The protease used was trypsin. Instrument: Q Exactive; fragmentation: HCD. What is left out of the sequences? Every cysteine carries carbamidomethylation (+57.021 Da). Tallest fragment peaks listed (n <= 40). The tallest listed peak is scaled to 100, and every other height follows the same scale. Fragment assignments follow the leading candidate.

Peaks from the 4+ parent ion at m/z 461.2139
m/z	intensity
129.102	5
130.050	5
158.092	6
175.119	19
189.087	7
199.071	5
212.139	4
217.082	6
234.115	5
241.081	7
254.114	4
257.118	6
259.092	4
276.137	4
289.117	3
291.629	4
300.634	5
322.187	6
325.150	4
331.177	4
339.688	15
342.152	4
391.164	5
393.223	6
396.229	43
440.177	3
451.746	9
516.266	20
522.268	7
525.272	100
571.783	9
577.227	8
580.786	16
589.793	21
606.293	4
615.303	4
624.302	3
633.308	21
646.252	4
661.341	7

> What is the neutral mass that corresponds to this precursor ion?
By the relation M = (m/z − 1.00728) × 4, M is 1840.826 Da.

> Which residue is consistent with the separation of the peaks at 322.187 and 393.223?
Peak-to-peak difference 71.036; matches alanine (A), residue mass 71.037.

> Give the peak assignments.
y1 (175.119), y2 (322.187), y3 (393.223), y4 (522.268), y5 2+ (339.688), y6 2+ (396.229), y8 2+ (525.272), y9 2+ (589.793), y10 2+ (633.308), b2 (276.137), b3 (391.164), b5 (577.227), b5 2+ (289.117), y1-NH3 (158.092), y5-NH3 (661.341), y5-NH3 2+ (331.177), y7-H2O 2+ (451.746), y8-H2O 2+ (516.266), y9-H2O 2+ (580.786), y10-H2O 2+ (624.302), b2-CH4SO (212.139), b6-H2O (646.252), int(SE-CO) (189.087), int(SE-H2O) (199.071), int(SE) (217.082), int(EE-H2O) (241.081), int(EE) (259.092)

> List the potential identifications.
M(ox)KDADSEEEIREAFR
Confidence: 0.99

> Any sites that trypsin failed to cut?
2 in total, after K2 and R11.